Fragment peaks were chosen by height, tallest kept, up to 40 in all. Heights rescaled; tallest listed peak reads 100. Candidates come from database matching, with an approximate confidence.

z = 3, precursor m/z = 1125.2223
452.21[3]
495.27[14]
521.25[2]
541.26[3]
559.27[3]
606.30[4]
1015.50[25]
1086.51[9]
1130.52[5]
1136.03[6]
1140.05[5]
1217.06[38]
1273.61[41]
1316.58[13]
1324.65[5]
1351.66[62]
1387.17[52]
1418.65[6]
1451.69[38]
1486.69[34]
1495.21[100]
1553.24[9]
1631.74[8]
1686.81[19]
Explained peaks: 1495.21 -> y28^2+, 1351.66 -> y25^2+, 1387.17 -> y26^2+, 1273.61 -> y23^2+, 1217.06 -> y22^2+, 1451.69 -> y27^2+, 1486.69 -> y14, 1015.50 -> y9, 1686.81 -> y16, 1316.58 -> y12, 1130.52 -> y10, 606.30 -> y5-17
Best hit: ISALSEAGVIYVMTHDSIGLGEDGPTHQPIEH
Reliability: 90%
Lower-ranked matches: -
Modified residues: none
Calculated mass: 3372.6296 Da
Error: +4.6 ppm
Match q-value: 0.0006
Peptide ends: one end was not made by the enzyme
Order taken from the database: I1-L4, G8-V9, Y11-D16, S17-I18, G19-L20, G21-E22, G24-H32

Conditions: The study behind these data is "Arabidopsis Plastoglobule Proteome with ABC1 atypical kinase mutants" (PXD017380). Species sampled: Arabidopsis thaliana. Sample conditions: strain: Col-0; time: 2.5 weeks growth; medium: soil, 16 hour photoperiod. Protease for the digest: trypsin. The data come from Q Exactive.